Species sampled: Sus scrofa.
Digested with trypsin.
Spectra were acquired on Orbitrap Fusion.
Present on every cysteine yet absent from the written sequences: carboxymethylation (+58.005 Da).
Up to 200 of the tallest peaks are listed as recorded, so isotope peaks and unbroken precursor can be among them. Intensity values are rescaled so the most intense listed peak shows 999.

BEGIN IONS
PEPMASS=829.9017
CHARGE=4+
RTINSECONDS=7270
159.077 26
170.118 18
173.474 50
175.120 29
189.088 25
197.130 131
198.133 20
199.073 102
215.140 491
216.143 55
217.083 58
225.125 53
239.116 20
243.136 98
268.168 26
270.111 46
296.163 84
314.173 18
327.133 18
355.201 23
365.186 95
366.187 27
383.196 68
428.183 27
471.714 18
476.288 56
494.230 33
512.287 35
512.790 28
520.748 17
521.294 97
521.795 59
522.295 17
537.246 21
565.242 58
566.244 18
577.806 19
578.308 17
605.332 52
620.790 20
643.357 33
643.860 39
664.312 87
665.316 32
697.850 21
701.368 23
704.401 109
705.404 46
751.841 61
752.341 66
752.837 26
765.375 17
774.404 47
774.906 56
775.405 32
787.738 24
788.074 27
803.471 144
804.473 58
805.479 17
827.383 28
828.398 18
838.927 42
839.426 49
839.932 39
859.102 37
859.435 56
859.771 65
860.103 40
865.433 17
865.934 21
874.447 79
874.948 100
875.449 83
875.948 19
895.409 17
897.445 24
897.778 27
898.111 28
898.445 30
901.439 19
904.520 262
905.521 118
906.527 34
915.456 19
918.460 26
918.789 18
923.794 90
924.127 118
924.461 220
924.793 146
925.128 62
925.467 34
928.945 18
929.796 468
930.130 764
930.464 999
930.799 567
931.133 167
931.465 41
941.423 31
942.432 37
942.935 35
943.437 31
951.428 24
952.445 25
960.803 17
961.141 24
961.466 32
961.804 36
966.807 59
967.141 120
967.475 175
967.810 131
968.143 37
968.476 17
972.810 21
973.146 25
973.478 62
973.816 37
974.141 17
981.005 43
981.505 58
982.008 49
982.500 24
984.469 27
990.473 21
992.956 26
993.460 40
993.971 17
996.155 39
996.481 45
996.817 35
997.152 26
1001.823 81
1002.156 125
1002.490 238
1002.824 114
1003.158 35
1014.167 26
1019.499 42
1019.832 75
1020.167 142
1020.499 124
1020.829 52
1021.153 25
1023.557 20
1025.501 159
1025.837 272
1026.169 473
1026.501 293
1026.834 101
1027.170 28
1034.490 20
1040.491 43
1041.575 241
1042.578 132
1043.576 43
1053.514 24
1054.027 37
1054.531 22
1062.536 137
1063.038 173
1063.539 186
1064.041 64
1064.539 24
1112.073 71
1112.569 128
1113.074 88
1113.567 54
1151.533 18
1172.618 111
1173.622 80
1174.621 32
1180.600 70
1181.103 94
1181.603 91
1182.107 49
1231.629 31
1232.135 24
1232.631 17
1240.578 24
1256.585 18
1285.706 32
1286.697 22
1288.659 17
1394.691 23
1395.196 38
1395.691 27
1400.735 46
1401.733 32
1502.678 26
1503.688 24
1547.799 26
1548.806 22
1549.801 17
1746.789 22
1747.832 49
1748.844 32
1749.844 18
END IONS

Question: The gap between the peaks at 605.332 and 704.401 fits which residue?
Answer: The spacing of 99.069 matches valine (V), whose residue mass is 99.068.

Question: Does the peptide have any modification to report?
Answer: Nope.

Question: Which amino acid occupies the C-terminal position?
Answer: Arginine (R)

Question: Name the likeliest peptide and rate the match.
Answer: EIASEPDNTHVYNVAEFDLMHTVVESLTR, probability 99%

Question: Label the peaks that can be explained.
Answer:
159.08,int. AS
175.12,y1
189.09,int. SE-CO
199.07,int. SE-H2O
215.14,a2
216.14,a2 13C
217.08,int. SE
225.13,b2-H2O
239.12,int. TH
243.14,b2
296.16,b3-H2O
314.17,b3
327.13,int. PDN
383.20,b4-H2O
428.18,int. PDNT
476.29,y4
512.29,y9-H2O++
512.79,y9-H2O++ 13C
521.29,y9++
521.80,y9++ 13C
522.30,y9++ 13C2
565.24,int. PDNTH
566.24,int. PDNTH 13C
577.81,y10-H2O++
578.31,y10-H2O++ 13C
605.33,y5
643.36,y11++
643.86,y11++ 13C
664.31,int. PDNTHV
665.32,int. PDNTHV 13C
704.40,y6
705.40,y6 13C
774.40,y13++
774.91,y13++ 13C
775.41,y13++ 13C2
803.47,y7
804.47,y7 13C
805.48,y7 13C2
838.93,y14++
839.43,y14++ 13C
839.93,y14++ 13C2
859.10,y22+++
859.44,y22+++ 13C
859.77,y22+++ 13C2
860.10,y22+++ 13C3
865.93,y15-NH3++
874.45,y15++
874.95,y15++ 13C
875.45,y15++ 13C2
875.95,y15++ 13C3
897.45,y23+++
897.78,y23+++ 13C
898.11,y23+++ 13C2
898.45,y23+++ 13C3
904.52,y8
905.52,y8 13C
906.53,y8 13C2
929.80,y24+++
930.13,y24+++ 13C
930.46,y24+++ 13C2
930.80,y24+++ 13C3
972.81,y25+++
973.15,y25+++ 13C
973.48,y25+++ 13C2
973.82,y25+++ 13C3
981.01,y17++
981.51,y17++ 13C
982.01,y17++ 13C2
1001.82,y26+++
1002.16,y26+++ 13C
1002.49,y26+++ 13C2
1002.82,y26+++ 13C3
1025.50,y27+++
1025.84,y27+++ 13C
1026.17,y27+++ 13C2
1026.50,y27+++ 13C3
1041.58,y9
1042.58,y9 13C
1043.58,y9 13C2
1054.03,y18-NH3++
1054.53,y18-NH3++ 13C
1062.54,y18++
1063.04,y18++ 13C
1063.54,y18++ 13C2
1064.04,y18++ 13C3
1112.07,y19++
1112.57,y19++ 13C
1113.07,y19++ 13C2
1113.57,y19++ 13C3
1172.62,y10
1173.62,y10 13C
1174.62,y10 13C2
1180.60,y20++
1181.10,y20++ 13C
1181.60,y20++ 13C2
1182.11,y20++ 13C3
1285.71,y11
1400.74,y12
1401.73,y12 13C
1547.80,y13
1548.81,y13 13C
1549.80,y13 13C2

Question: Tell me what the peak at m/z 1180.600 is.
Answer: m/z 1180.600 is labelled y20++, which refers to the last 20 residues (HVYNVAEFDLMHTVVESLTR), charge 2+.

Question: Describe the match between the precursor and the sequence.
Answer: The error is +1.8 ppm relative to the theoretical m/z of 829.9002.

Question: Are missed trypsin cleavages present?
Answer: Missed cleavages: none.